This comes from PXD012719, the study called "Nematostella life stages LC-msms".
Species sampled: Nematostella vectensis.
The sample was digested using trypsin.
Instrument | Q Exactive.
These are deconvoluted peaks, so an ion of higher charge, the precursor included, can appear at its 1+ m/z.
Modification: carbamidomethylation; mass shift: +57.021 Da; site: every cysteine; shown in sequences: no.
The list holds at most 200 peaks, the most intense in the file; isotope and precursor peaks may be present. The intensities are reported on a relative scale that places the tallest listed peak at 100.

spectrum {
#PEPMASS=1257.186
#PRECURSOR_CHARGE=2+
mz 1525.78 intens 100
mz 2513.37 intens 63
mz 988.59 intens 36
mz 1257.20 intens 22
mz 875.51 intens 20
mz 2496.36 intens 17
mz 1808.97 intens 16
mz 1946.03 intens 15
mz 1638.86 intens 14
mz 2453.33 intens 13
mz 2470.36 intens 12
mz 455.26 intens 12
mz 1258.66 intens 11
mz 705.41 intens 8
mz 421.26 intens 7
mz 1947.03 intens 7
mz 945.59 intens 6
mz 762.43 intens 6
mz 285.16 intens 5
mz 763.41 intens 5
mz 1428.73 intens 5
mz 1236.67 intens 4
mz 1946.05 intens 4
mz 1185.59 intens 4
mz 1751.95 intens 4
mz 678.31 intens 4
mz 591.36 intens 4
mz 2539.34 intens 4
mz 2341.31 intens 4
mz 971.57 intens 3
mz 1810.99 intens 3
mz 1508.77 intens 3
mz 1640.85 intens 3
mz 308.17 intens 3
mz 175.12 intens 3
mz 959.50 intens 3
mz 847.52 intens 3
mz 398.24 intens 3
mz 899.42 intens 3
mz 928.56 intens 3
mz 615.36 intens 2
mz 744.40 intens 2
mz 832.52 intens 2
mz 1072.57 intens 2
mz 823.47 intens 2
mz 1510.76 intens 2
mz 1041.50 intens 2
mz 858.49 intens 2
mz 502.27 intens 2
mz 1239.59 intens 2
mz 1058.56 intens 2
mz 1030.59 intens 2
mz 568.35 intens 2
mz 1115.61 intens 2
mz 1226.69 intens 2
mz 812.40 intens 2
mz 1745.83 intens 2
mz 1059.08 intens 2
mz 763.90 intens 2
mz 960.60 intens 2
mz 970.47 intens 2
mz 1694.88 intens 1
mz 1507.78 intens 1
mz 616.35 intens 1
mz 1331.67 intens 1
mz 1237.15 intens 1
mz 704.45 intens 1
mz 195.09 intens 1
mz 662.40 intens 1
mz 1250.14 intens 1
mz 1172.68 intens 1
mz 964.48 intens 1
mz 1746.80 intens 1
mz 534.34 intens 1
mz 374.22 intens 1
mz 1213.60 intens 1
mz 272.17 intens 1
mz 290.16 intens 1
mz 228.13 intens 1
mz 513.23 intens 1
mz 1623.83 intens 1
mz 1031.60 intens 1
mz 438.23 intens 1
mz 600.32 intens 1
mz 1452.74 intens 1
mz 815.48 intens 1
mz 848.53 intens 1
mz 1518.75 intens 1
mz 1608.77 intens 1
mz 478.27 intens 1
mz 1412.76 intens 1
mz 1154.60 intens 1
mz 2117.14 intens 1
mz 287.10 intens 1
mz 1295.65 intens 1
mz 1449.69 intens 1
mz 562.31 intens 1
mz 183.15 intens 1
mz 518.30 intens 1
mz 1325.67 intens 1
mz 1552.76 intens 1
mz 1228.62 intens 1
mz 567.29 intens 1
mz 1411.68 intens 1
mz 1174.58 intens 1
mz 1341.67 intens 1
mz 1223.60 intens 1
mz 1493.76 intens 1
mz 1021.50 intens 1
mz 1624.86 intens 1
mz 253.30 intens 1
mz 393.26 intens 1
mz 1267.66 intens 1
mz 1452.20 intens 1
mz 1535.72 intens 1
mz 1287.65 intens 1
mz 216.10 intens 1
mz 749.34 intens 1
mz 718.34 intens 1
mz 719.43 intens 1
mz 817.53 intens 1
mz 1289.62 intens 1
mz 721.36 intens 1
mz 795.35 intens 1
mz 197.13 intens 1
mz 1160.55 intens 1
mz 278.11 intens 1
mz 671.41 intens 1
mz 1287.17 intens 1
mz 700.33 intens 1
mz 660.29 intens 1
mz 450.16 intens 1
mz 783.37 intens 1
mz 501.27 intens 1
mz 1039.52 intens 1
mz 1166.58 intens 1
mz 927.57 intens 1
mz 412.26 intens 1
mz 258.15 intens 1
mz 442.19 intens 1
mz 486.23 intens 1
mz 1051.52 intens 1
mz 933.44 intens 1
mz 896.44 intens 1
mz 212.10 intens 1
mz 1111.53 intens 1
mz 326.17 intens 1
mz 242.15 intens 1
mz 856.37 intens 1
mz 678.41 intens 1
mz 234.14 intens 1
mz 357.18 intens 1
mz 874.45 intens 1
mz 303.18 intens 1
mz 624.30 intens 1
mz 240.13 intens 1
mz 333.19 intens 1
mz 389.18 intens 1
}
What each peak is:
175.12	y1 +R
303.18	y2 +Q
374.22	y3 +A
502.27	y4 +Q
615.36	y5 +I
744.40	y6 +E
959.50	y8 +SQ
1072.57	y9 +I
1331.67	y11 +CV
1428.73	y12 +P
1525.78	y13 +P
1638.86	y14 +L
1751.95	y15 +L
1808.97	y16 +G
1946.03	y17 +H
1058.56	y19 2+ +GI
285.16	b2 +[+43.0058]-QI
398.24	b3 +L
455.26	b4 +G
568.35	b5 +I
705.41	b6 +H
762.43	b7 +G
875.51	b8 +L
988.59	b9 +L
1507.78	y13-H2O
1508.77	y13-NH3
438.23	b4-NH3
858.49	b8-NH3
971.57	b9-NH3
847.52	a8
960.60	a9
2513.37	p
195.09	internal HG
216.10	internal SQ
242.15	internal IQ
308.17	internal GIH
421.26	internal LGIH
567.29	internal PPCVI
1947.03	y17 isotope
Rank 1: [+43.0058]-QILGIHGLLPPCVISQEIQAQR
Estimated confidence: very likely
Other candidates: nothing close
Modified residues: carbamylation on the N-terminus | Share of listed intensity explained: 65% | Bond coverage: 18 of 21 | Observed mass: 2512.357 Da | Order taken from the database: Q1-I2, C12-V13, S15-Q16